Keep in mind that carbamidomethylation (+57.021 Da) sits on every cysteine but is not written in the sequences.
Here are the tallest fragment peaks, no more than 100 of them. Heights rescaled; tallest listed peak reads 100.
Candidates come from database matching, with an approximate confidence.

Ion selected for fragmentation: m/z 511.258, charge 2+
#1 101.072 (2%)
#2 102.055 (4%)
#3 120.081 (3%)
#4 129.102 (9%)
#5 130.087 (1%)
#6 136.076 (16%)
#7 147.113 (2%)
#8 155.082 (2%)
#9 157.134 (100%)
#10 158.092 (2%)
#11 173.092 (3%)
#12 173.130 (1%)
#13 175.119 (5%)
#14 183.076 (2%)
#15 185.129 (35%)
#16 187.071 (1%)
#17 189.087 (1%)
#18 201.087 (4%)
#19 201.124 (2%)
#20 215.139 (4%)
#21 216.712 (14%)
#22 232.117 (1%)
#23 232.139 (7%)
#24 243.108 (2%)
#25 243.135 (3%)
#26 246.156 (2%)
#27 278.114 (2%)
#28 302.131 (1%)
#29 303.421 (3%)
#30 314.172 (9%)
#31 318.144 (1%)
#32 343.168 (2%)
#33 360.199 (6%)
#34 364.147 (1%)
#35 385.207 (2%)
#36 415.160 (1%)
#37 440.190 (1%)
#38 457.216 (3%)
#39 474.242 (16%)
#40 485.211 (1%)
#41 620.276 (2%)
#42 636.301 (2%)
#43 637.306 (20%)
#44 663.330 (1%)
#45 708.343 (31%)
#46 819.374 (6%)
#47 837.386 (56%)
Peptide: AIEAYNQGR
Confidence in the match: confident
Mods: none; Formula: C43H68N14O15; Share of listed intensity explained: 86%; Backbone bonds with an ion: 7 of 8; Precursor neutral mass: 1020.501 Da; Order taken from the database: A1-I2
Explained peaks: 101.072 is immonium Q, 102.055 is immonium E, 136.076 is immonium Y, 157.134 is a2, 158.092 is y1-NH3, 173.092 is internal EA-CO, 175.119 is y1, 183.076 is internal EA-H2O, 185.129 is b2, 201.087 is internal EA, 215.139 is internal IE-CO, 232.139 is y2, 243.108 is internal NQ, 243.135 is internal IE, 278.114 is internal YN, 314.172 is b3, 360.199 is y3, 385.207 is b4, 457.216 is y4-NH3, 474.242 is y4, 620.276 is y5-NH3, 637.306 is y5, 708.343 is y6, 819.374 is y7-H2O, 837.386 is y7

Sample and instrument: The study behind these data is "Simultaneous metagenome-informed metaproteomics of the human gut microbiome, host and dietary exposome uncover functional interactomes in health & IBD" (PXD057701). Organisms in this study: Homo sapiens and Mus musculus. The protease here was trypsin. MS/MS fragmentation: HCD.